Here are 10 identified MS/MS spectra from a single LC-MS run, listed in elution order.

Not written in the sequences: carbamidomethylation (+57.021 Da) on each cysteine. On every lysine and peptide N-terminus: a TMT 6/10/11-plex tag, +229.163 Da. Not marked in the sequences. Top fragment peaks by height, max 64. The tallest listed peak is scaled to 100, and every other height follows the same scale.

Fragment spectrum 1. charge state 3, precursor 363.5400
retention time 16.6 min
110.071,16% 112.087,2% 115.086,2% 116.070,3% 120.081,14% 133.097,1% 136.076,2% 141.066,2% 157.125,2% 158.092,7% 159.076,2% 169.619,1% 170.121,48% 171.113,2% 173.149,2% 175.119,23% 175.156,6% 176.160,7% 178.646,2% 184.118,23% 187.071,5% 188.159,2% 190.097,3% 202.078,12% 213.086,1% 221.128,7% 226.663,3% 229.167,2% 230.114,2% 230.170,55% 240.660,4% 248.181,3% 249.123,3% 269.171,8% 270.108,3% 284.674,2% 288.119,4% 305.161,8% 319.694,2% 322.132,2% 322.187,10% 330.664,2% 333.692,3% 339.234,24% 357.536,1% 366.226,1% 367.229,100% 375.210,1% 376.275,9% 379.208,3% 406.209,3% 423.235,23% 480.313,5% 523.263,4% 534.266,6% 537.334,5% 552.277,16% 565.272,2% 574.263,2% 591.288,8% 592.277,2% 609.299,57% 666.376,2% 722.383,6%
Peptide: HLGETFR - near certain
Fragment matches: [(367.229, "b1"), (609.299, "y5"), (230.170, "intact tag"), (339.234, "a1"), (184.118, "b1++"), (423.235, "y3"), (175.119, "y1"), (110.071, "H immonium"), (552.277, "y4"), (120.081, "F immonium"), (322.187, "y2"), (591.288, "y5-H2O"), (269.171, "b3++"), (305.161, "y2-NH3"), (221.128, "internal-TF-CO"), (158.092, "y1-NH3"), (534.266, "y4-H2O"), (722.383, "y6"), (537.334, "b3"), (187.071, "internal-GE"), (480.313, "b2"), (240.660, "b2++"), (288.119, "internal-GET"), (249.123, "internal-TF"), (333.692, "b4++"), (406.209, "y3-NH3"), (270.108, "internal-GET-H2O"), (592.277, "y5-NH3"), (159.076, "internal-GE-CO"), (112.087, "R-NH3 immonium"), (171.113, "internal-LG"), (666.376, "b4"), (357.536, "parent-H2O+++"), (375.210, "b5-H2O++")]

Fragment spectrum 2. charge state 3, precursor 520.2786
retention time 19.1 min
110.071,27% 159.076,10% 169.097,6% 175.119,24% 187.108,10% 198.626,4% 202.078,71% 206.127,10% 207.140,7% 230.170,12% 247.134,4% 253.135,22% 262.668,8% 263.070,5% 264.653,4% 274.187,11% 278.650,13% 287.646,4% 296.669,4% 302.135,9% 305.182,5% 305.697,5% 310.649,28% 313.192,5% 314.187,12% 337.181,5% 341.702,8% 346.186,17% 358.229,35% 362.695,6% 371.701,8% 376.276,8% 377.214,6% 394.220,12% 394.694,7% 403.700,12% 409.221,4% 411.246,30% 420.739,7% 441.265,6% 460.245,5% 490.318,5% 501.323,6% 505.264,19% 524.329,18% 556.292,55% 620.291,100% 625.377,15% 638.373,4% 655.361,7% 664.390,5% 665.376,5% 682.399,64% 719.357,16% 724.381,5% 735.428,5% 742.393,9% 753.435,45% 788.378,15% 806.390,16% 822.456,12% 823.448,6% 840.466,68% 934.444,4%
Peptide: QM(ox)DVSAGTIHVR - near certain
Fragment matches: [(620.291, "b3"), (840.466, "y8"), (682.399, "y6"), (556.292, "b3-CH4SO"), (753.435, "y7"), (358.229, "b1"), (411.246, "y3"), (110.071, "H immonium"), (175.119, "y1"), (505.264, "b2"), (524.329, "y4"), (719.357, "b4"), (806.390, "b5"), (625.377, "y5"), (788.378, "b5-H2O"), (822.456, "y8-H2O"), (394.220, "y3-NH3"), (230.170, "intact tag"), (274.187, "y2"), (206.127, "y3++"), (187.108, "internal-VS"), (159.076, "internal-SA"), (742.393, "b5-CH4SO"), (302.135, "internal-DVS"), (341.702, "y6++"), (262.668, "y4++"), (655.361, "b4-CH4SO"), (420.739, "y8++"), (823.448, "y8-NH3"), (441.265, "b2-CH4SO"), (169.097, "internal-VS-H2O"), (664.390, "y6-H2O"), (313.192, "y5++"), (735.428, "y7-H2O"), (665.376, "y6-NH3"), (263.070, "internal-M(ox)D"), (934.444, "b7"), (409.221, "internal-GTIH")]

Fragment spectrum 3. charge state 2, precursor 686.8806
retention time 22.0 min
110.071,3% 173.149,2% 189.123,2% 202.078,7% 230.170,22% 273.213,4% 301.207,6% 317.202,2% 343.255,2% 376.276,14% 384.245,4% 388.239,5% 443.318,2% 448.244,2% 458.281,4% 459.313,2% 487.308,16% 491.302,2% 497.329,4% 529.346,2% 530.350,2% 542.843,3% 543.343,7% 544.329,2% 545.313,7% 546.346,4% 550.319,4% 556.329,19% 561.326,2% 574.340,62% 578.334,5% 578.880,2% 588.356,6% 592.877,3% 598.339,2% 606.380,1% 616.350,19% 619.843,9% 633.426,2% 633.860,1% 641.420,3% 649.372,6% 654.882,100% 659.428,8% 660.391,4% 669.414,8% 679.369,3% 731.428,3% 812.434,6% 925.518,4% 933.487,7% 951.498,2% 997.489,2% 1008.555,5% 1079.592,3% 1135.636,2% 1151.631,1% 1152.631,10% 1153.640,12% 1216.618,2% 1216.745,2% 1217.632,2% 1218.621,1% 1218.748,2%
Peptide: AM(ox)LYASDK - very likely
Fragment matches: [(654.882, "parent-CH4SO++"), (230.170, "intact tag"), (376.276, "y1"), (933.487, "b7-CH4SO"), (301.207, "b1"), (649.372, "y4"), (812.434, "y5"), (1008.555, "y7-CH4SO"), (578.334, "y3"), (660.391, "b4-CH4SO"), (497.329, "b3-CH4SO"), (384.245, "b2-CH4SO"), (925.518, "y6"), (273.213, "a1"), (731.428, "b5-CH4SO"), (448.244, "b2"), (491.302, "y2"), (997.489, "b7"), (561.326, "b3")]

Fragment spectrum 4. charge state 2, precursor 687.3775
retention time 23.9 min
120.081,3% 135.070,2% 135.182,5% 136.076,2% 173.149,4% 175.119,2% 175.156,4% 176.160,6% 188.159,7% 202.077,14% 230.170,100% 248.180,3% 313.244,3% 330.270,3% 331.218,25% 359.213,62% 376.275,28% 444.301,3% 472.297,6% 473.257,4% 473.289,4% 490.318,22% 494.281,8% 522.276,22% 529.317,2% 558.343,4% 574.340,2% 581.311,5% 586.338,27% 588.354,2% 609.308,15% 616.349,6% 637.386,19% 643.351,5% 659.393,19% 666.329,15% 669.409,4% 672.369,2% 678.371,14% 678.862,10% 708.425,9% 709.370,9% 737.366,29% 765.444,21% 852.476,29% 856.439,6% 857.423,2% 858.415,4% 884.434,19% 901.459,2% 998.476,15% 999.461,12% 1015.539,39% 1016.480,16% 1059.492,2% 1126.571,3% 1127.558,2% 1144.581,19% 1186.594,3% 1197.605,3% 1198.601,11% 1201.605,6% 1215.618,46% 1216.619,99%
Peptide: EYSGAFNK - near certain
Fragment matches: [(230.170, "intact tag"), (359.213, "b1"), (1015.539, "y7"), (737.366, "b5"), (852.476, "y6"), (376.275, "y1"), (331.218, "a1"), (522.276, "b2"), (490.318, "y2"), (765.444, "y5"), (637.386, "y3"), (884.434, "b6"), (609.308, "b3"), (998.476, "b7"), (666.329, "b4"), (678.371, "parent-H2O++"), (678.862, "parent-NH3++"), (709.370, "a5"), (708.425, "y4"), (494.281, "a2"), (856.439, "a6"), (581.311, "a3"), (473.289, "y2-NH3"), (120.081, "F immonium"), (136.076, "Y immonium")]

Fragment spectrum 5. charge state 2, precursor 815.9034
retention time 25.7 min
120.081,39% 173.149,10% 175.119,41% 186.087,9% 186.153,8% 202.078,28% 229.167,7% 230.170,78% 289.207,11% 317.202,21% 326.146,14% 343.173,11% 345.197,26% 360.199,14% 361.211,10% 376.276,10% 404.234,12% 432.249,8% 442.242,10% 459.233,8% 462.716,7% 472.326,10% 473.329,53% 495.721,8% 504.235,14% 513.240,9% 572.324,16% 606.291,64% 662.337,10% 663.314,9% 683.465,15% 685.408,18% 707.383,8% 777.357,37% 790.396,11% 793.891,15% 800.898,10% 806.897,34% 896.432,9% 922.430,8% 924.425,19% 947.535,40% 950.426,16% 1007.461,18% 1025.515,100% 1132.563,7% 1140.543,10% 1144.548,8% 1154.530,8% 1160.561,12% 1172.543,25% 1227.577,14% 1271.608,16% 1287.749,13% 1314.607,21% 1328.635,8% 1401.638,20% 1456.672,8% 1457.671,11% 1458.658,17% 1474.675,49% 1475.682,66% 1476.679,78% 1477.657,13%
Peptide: SSSDGNFTFVGQR - near certain
Fragment matches: [(1025.515, "y9"), (230.170, "intact tag"), (606.291, "b4"), (175.119, "y1"), (120.081, "F immonium"), (777.357, "b6"), (806.897, "parent-H2O++"), (1172.543, "b9"), (317.202, "b1"), (1314.607, "y12"), (924.425, "b7"), (1007.461, "b8-H2O"), (1271.608, "b10"), (360.199, "y3"), (1227.577, "y11"), (404.234, "b2"), (289.207, "a1"), (343.173, "y3-NH3"), (1140.543, "y10"), (442.242, "y4-NH3"), (186.087, "internal-GQ"), (663.314, "b5"), (896.432, "a7"), (1154.530, "b9-H2O"), (707.383, "y6"), (1144.548, "a9"), (1328.635, "b11")]

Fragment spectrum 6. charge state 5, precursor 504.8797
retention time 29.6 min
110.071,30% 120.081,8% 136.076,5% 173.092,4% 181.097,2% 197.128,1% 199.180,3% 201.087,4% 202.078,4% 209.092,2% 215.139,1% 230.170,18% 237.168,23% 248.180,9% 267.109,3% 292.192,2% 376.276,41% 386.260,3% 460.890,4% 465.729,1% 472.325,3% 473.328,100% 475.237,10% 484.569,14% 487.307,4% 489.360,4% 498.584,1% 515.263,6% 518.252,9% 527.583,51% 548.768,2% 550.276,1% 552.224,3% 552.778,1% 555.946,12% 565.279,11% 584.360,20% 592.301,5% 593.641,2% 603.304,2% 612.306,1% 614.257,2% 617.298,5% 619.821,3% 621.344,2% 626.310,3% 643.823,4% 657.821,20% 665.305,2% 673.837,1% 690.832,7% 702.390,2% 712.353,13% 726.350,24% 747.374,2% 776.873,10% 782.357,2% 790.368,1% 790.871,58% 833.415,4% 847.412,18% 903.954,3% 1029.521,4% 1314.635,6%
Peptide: AEFHESVPGMHEIIIQPK - near certain
Fragment matches: [(473.328, "y2"), (790.871, "b12++"), (527.583, "b12+++"), (376.276, "y1"), (110.071, "H immonium"), (726.350, "b11++"), (237.168, "y2++"), (584.360, "y3-NH3"), (657.821, "b10++"), (230.170, "intact tag"), (847.412, "b13++"), (484.569, "b11+++"), (565.279, "b13+++"), (120.081, "F immonium"), (515.263, "b7++"), (1314.635, "b10"), (592.301, "b9++"), (1029.521, "b7"), (552.224, "internal-PGMHE"), (903.954, "b14++"), (267.109, "internal-HE"), (665.305, "internal-PGMHEI"), (197.128, "internal-VP"), (465.729, "b6++")]

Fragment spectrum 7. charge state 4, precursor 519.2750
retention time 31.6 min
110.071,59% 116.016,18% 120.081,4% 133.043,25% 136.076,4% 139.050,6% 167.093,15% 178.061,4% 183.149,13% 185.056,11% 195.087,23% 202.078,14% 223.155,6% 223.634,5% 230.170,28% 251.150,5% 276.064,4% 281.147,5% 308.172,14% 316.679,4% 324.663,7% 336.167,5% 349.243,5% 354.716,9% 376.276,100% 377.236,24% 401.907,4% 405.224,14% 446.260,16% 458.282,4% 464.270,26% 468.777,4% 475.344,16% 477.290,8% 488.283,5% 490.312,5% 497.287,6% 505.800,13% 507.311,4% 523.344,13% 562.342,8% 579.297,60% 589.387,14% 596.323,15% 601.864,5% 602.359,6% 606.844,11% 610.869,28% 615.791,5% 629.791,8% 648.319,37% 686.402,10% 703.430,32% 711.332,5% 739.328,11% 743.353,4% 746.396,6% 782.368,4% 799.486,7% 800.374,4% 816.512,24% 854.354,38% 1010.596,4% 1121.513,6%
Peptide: FSDCDPIGHLNNVK - near certain
Fragment matches: [(376.276, "y1"), (579.297, "b3"), (110.071, "H immonium"), (854.354, "b5"), (703.430, "y4"), (230.170, "intact tag"), (610.869, "y9++"), (464.270, "b2"), (133.043, "C(cam) immonium"), (377.236, "b1"), (816.512, "y5"), (195.087, "internal-GH"), (475.344, "y2"), (446.260, "b2-H2O"), (167.093, "internal-GH-CO"), (308.172, "internal-IGH"), (589.387, "y3"), (405.224, "internal-PIGH"), (505.800, "y7++"), (739.328, "b4"), (686.402, "y4-NH3"), (477.290, "y6++"), (629.791, "b9++"), (562.342, "y8++"), (799.486, "y5-NH3"), (1121.513, "b8"), (602.359, "y9-NH3++"), (497.287, "y7-NH3++"), (223.155, "internal-HL-CO"), (251.150, "internal-HL"), (349.243, "a1"), (711.332, "a4"), (800.374, "b12++"), (468.777, "y6-NH3++"), (1010.596, "y7"), (743.353, "b11++"), (276.064, "internal-DC"), (120.081, "F immonium")]

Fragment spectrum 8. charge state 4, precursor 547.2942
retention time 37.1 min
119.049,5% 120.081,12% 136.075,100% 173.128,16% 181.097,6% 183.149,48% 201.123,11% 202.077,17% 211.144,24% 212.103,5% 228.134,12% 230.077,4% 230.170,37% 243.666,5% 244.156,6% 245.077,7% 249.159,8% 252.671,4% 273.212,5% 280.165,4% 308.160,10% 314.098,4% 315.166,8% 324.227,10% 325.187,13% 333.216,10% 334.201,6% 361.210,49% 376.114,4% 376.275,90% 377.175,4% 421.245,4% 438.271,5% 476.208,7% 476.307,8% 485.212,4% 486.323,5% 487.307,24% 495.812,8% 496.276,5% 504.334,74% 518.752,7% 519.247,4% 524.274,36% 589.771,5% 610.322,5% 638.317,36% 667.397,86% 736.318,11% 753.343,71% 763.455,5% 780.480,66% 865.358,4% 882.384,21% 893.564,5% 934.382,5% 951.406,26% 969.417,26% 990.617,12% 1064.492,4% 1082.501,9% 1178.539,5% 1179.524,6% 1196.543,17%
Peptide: MYNDESLNPILYQK - near certain
Fragment matches: [(136.075, "Y immonium"), (376.275, "y1"), (667.397, "y3"), (504.334, "y2"), (753.343, "b4"), (780.480, "y4"), (361.210, "b1"), (183.149, "internal-PI-CO"), (230.170, "intact tag"), (638.317, "b3"), (524.274, "b2"), (951.406, "b6-H2O"), (969.417, "b6"), (487.307, "y2-NH3"), (211.144, "internal-PI"), (882.384, "b5"), (1196.543, "b8"), (173.128, "internal-SL-CO"), (325.187, "internal-LNP"), (228.134, "internal-LN"), (990.617, "y6"), (736.318, "b4-NH3"), (201.123, "internal-SL"), (324.227, "internal-PIL"), (333.216, "a1"), (1082.501, "b7"), (495.812, "y6++"), (315.166, "internal-SLN"), (245.077, "internal-DE"), (1179.524, "b8-NH3"), (334.201, "y3++"), (244.156, "y2-NH3++"), (212.103, "internal-NP"), (438.271, "internal-LNPI"), (1178.539, "b8-H2O"), (486.323, "y2-H2O"), (610.322, "a3"), (763.455, "y4-NH3"), (893.564, "y5"), (496.276, "a2"), (865.358, "b5-NH3"), (1064.492, "b7-H2O"), (230.077, "internal-ND"), (252.671, "y2++")]

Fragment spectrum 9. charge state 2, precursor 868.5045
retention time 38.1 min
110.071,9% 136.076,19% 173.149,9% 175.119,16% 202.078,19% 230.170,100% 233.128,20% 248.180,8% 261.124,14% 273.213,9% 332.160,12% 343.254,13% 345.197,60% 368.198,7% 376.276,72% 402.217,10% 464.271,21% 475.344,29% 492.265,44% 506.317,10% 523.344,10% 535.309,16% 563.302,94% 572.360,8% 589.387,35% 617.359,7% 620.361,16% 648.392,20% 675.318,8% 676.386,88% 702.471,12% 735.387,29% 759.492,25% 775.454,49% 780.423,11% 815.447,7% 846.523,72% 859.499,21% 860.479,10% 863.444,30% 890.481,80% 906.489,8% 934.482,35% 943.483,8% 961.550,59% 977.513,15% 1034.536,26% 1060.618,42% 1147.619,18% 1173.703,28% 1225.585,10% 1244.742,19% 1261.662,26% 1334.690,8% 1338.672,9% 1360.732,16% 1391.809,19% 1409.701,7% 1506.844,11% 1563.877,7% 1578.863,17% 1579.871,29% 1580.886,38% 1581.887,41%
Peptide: DFALVDSGLNVK - near certain
Fragment matches: [(230.170, "intact tag"), (563.302, "b3"), (676.386, "b4"), (890.481, "b6"), (376.276, "y1"), (846.523, "y6"), (345.197, "b1"), (961.550, "y7"), (775.454, "b5"), (492.265, "b2"), (1060.618, "y8"), (589.387, "y3"), (475.344, "y2"), (1173.703, "y9"), (1261.662, "b10"), (1034.536, "b8"), (759.492, "y5"), (859.499, "parent-H2O++"), (464.271, "a2"), (648.392, "a4"), (1244.742, "y10"), (1391.809, "y11"), (1147.619, "b9"), (535.309, "a3"), (1360.732, "b11"), (977.513, "b7"), (702.471, "y4"), (572.360, "y3-NH3")]

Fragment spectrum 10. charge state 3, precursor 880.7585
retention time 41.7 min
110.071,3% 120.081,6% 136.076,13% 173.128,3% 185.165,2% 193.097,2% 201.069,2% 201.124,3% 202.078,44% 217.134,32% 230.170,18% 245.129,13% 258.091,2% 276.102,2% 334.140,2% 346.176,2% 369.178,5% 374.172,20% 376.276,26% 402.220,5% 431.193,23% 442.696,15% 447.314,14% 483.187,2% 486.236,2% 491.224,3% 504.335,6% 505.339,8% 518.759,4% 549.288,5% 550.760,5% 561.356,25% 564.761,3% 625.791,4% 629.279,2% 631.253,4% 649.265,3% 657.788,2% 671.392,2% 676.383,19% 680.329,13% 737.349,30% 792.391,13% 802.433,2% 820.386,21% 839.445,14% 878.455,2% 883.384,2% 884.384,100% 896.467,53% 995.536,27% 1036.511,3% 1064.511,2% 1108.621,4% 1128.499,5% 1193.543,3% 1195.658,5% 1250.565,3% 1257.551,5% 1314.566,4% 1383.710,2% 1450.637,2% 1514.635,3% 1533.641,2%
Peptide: GDFMGM(ox)PFEGMSIVGYDNAK - near certain
Fragment matches: [(884.384, "b6"), (896.467, "y6"), (217.134, "internal-PF-CO"), (737.349, "b5"), (995.536, "y7"), (376.276, "y1"), (561.356, "y3"), (431.193, "internal-PFEG"), (820.386, "b6-CH4SO"), (374.172, "internal-PFE"), (676.383, "y4"), (230.170, "intact tag"), (839.445, "y5"), (447.314, "y2"), (245.129, "internal-PF"), (680.329, "b4"), (136.076, "Y immonium"), (120.081, "F immonium"), (549.288, "b3"), (1195.658, "y9"), (402.220, "b2"), (1257.551, "b9"), (1128.499, "b8"), (1108.621, "y8"), (1314.566, "b10"), (1514.635, "b12-H2O"), (1193.543, "b9-CH4SO"), (201.124, "internal-SI"), (173.128, "internal-SI-CO"), (1250.565, "b10-CH4SO"), (649.265, "internal-PFEGMS"), (258.091, "internal-GMS-H2O"), (334.140, "internal-FEG"), (1064.511, "b8-CH4SO"), (1383.710, "y11"), (276.102, "internal-GMS"), (878.455, "y6-H2O")]

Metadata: Origin (species): Chryseobacterium sp. P567. A doxycycline-degrading bacterium, Chryseobacterium sp. WX1, was studied to understand the molecular basis of doxycycline degradation. Cells were grown in triplicate in degradation medium with or without doxycycline (50 mg/L) for 24 h, and proteomes were compared by TMT-labelled quantitative proteomics, with the pooled TMT sample fractionated into 14 runs. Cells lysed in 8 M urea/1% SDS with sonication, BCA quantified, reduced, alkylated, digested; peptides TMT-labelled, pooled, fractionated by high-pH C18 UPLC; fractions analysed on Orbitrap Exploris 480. Conditions of this sample: strain: WX1; material: cells; time: 24 h; medium: doxycycline degradation medium. Digest: trypsin. Which instrument and fragmentation? Orbitrap Exploris 480 and HCD.